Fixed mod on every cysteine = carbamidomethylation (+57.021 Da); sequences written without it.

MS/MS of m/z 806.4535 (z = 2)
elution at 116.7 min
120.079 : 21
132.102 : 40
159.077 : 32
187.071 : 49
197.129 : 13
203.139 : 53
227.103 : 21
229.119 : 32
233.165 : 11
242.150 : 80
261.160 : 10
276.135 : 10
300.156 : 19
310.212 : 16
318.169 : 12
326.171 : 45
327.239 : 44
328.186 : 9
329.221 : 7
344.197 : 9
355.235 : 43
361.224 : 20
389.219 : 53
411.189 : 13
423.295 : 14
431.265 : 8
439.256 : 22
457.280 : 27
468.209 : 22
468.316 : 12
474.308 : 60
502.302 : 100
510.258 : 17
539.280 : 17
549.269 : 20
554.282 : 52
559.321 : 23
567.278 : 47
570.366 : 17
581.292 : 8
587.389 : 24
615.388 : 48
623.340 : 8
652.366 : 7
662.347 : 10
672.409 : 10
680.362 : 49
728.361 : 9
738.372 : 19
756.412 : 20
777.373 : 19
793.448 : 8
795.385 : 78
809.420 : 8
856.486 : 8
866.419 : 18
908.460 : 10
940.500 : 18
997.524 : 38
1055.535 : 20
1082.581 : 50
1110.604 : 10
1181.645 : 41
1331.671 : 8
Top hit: AGLIFIGPSPEVIDAL - 99%
Modified residues: none
Formula: C76H122N16O22
Mass error: +0.3 ppm
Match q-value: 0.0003
Organism: Sordaria macrospora
Cleavage: one end was not made by the enzyme
Order not shown by the fragments: A1-L3, P8-S9, P10-E11
Assigned peaks: {"imm F": 120.079, "y1": 132.102, "y2": 203.139, "b3": 242.150, "y3-H2O": 300.156, "y3": 318.169, "internal-PEV": 326.171, "a4": 327.239, "internal-VID": 328.186, "b4": 355.235, "internal-PSPE": 411.189, "internal-GLIF": 431.265, "internal-PEVI": 439.256, "a5": 474.308, "b5": 502.302, "internal-PSPEV": 510.258, "internal-PEVID": 554.282, "a6": 587.389, "b6": 615.388, "internal-PSPEVI": 623.340, "b7": 672.409, "y7": 756.412, "b9": 856.486, "y9": 940.500, "y10": 997.524, "b11": 1082.581, "y11": 1110.604, "b12": 1181.645}

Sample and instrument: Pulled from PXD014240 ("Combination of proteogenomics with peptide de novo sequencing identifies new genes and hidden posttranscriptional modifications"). Derived from Sordaria macrospora. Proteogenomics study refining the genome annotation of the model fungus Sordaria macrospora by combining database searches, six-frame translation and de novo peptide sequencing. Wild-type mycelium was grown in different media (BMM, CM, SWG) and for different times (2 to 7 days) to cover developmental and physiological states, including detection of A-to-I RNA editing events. The sample: strain: R19027 (wild type); genotype: wild type; genome: PRJNA391581; material: mycelium; time: 7 days; medium: BMM liquid medium; method: trypsin digestion, pH 8. The proteins were cleaved with trypsin.